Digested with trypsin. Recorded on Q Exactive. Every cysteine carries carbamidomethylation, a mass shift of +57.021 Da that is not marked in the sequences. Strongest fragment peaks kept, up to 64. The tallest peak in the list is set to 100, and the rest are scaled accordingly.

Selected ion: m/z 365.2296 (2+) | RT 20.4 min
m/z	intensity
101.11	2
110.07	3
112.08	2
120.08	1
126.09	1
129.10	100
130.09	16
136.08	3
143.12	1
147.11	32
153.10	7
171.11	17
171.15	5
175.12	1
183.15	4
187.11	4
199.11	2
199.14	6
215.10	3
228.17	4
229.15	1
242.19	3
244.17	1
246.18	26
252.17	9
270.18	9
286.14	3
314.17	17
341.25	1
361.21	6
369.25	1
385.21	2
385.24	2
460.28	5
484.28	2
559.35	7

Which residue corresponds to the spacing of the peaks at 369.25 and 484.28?
The spacing comes out at 115.03. That corresponds to aspartate (D), residue mass 115.03.

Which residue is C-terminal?
Lysine (K)

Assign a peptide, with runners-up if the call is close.
AVVVDVK (prob. 99%)

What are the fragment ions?
147.11 = y1 +K, 246.18 = y2 +V, 361.21 = y3 +D, 460.28 = y4 +V, 559.35 = y5 +V, 171.11 = b2 +AV, 270.18 = b3 +V, 369.25 = b4 +V, 484.28 = b5 +D, 129.10 = y1-H2O, 130.09 = y1-NH3, 228.17 = y2-H2O, 229.15 = y2-NH3, 153.10 = b2-H2O, 252.17 = b3-H2O, 143.12 = a2, 242.19 = a3, 341.25 = a4, 171.15 = int. VV-CO, 187.11 = int. VD-CO, 199.14 = int. VV, 215.10 = int. VD, 314.17 = int. VVD, 101.11 = imm. K

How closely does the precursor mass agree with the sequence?
Error in ppm: +1.9 (calculated m/z 365.2289).

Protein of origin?
Zinc finger ZZ-type and EF-hand domain containing 1 (ZZEF1, A0A9L0T9Z2), residues 2352 to 2358.

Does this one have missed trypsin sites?
No missed cleavages.